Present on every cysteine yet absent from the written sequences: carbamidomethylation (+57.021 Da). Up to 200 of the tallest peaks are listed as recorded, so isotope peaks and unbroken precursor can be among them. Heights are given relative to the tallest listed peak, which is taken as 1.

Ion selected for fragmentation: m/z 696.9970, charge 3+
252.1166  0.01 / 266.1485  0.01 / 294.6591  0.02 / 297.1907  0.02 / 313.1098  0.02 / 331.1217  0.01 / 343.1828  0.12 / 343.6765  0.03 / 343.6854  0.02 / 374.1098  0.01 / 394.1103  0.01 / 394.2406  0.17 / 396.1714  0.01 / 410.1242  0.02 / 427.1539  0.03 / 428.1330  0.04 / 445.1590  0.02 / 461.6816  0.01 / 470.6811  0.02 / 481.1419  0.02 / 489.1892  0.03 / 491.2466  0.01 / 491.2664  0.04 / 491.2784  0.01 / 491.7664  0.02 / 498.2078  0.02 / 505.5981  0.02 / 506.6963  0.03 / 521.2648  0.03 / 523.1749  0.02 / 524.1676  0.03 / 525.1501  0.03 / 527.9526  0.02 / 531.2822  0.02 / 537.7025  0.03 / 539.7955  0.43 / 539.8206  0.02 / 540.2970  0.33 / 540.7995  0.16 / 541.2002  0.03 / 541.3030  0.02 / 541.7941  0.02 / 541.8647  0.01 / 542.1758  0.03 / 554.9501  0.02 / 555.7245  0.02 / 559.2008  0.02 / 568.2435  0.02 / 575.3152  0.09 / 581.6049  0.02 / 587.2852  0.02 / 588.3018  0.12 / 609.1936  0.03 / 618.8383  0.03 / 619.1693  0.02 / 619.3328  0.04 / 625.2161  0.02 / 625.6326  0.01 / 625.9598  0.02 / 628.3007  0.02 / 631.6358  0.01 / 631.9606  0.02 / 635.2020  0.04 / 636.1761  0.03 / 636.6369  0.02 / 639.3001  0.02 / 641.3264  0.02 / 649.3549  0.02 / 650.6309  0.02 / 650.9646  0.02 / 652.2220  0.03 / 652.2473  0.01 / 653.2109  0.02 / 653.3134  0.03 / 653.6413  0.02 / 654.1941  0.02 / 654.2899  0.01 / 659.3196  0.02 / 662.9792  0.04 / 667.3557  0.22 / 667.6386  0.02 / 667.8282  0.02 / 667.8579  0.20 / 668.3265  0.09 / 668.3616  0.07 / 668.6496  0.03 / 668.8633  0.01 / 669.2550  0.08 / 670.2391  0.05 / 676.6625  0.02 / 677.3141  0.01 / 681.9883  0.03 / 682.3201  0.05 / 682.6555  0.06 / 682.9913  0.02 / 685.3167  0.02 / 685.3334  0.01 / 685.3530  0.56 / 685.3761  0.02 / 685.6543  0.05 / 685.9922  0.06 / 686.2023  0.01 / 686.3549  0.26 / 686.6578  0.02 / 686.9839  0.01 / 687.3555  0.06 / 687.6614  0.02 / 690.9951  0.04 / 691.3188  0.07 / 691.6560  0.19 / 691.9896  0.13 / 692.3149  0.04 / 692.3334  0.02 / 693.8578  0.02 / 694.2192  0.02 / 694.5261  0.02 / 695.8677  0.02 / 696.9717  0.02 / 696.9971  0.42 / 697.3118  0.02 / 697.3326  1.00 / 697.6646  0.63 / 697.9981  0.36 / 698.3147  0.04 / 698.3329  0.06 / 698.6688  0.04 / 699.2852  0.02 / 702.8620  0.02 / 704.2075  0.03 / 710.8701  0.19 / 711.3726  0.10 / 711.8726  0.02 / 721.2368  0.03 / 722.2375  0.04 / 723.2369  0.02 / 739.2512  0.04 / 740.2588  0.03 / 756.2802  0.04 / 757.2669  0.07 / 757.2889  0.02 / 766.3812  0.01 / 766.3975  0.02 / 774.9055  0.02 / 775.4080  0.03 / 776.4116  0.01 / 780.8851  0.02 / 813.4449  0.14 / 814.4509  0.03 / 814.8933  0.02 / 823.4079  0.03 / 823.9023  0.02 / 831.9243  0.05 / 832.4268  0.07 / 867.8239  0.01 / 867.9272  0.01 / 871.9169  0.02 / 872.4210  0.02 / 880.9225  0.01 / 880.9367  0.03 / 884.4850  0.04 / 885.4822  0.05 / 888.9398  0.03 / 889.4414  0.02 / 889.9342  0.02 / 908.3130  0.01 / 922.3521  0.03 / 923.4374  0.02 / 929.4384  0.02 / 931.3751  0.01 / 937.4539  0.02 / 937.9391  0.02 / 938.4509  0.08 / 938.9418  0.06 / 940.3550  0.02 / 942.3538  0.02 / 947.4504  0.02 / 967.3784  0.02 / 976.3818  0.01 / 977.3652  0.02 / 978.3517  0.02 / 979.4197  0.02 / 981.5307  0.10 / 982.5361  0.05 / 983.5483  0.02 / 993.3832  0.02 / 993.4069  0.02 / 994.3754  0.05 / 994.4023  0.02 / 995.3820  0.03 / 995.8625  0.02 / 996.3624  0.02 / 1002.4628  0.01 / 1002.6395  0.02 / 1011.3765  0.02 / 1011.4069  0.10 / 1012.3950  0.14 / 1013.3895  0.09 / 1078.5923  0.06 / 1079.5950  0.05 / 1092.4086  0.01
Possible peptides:
1. NTN(-17.03)NNQSPSAPPAKPPSTQR, probability 55%
2. N(-17.03)TNNNQSPSAPPAKPPSTQR, probability 10%
3. NTNN(-17.03)NQSPSAPPAKPPSTQR, probability 5%
The doubt is over which residue is modified.
Neutral mass: 2087.969 Da
Marked peaks for the leading candidate: 491.2466 y4 | 588.3018 y5 | 294.6591 y5++ | 685.3530 y6 | 343.1828 y6++ | 813.4449 y7 | 884.4850 y8 | 981.5307 y9 | 491.2664 y9++ | 1078.5923 y10 | 539.7955 y10++ | 575.3152 y11++ | 618.8383 y12++ | 667.3557 y13++ | 710.8701 y14++ | 774.9055 y15++ | 831.9243 y16++ | 888.9398 y17++ | 937.4539 y18++ | 313.1098 b3 | 427.1539 b4 | 541.2002 b5 | 669.2550 b6 | 756.2802 b7 | 940.3550 b9 | 1011.4069 b10 | 668.3265 y6-NH3 | 531.2822 y10-NH3++ | 766.3812 y15-NH3++ | 823.4079 y16-NH3++ | 410.1242 b4-NH3 | 523.1749 b5-H2O | 524.1676 b5-NH3 | 652.2220 b6-NH3 | 739.2512 b7-NH3 | 922.3521 b9-H2O | 993.4069 b10-H2O | 994.3754 b10-NH3 | 690.9951 precursor-H2O+++ | 691.3188 precursor-NH3+++ | 696.9971 precursor+++ | 266.1485 int APP | 297.1907 int PAK | 394.2406 int PPAK | 521.2648 int PSAPPA | 343.6854 y6++ 13C | 491.7664 y9++ 13C | 540.2970 y10++ 13C | 540.7995 y10++ 13C2 | 541.3030 y10++ 13C3 | 667.8579 y13++ 13C | 668.3616 y13++ 13C2 | 668.8633 y13++ 13C3 | 697.3326 precursor+++ 13C | 697.6646 precursor+++ 13C2 | 697.9981 precursor+++ 13C3 | 711.3726 y14++ 13C | 711.8726 y14++ 13C2 | 740.2588 b7-NH3 13C | 757.2889 b7 13C | 775.4080 y15++ 13C | 814.4509 y7 13C | 823.9023 y16-NH3++ 13C | 832.4268 y16++ 13C | 889.4414 y17++ 13C | 982.5361 y9 13C | 983.5483 y9 13C2 | 994.4023 b10-H2O 13C | 995.3820 b10-NH3 13C | 1079.5950 y10 13C

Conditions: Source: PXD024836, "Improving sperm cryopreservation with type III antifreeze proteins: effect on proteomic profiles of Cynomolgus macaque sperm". The sample was digested using trypsin. Acquisition instrument: timsTOF Pro.